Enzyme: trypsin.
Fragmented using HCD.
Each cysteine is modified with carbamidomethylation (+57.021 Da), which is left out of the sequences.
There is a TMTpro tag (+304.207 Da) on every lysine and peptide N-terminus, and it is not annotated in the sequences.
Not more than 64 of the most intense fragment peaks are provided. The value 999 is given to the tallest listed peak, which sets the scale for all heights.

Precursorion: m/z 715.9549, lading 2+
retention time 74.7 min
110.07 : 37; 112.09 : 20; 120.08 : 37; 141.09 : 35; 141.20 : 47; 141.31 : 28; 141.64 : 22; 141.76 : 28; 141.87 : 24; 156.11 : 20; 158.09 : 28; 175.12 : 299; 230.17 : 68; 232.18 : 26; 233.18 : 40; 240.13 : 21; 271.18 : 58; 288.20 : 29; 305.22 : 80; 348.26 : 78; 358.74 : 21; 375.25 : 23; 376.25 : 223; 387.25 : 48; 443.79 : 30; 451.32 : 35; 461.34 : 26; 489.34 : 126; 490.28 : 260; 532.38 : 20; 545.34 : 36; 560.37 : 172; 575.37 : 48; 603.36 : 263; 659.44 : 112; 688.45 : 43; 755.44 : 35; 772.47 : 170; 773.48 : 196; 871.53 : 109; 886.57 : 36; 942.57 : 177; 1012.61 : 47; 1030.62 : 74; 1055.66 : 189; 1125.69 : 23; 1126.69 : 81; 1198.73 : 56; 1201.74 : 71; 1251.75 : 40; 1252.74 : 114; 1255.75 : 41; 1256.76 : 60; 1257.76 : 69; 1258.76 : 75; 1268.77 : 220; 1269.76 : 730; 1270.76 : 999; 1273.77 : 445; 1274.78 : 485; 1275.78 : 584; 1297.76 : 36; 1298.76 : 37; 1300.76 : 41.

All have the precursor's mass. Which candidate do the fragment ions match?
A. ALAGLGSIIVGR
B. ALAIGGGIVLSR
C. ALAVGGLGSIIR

Best fit: C
Compare the matched b and y ions: 7 for A, 7 for B and 14 for C.

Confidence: 0.99
Marked peaks: 175.12 [y1], 288.20 [y2], 545.34 [y5], 772.47 [y8], 871.53 [y9], 942.57 [y10], 1055.66 [y11], 376.25 [b1], 489.34 [b2], 560.37 [b3], 659.44 [b4], 773.48 [b6], 886.57 [b7], 1030.62 [b9], 158.09 [y1-NH3], 271.18 [y2-NH3], 755.44 [y8-NH3], 1012.61 [b9-H2O], 1125.69 [b10-H2O], 348.26 [a1], 461.34 [a2], 532.38 [a3], 112.09 [Imm-R-NH3], 305.22 [tag ion]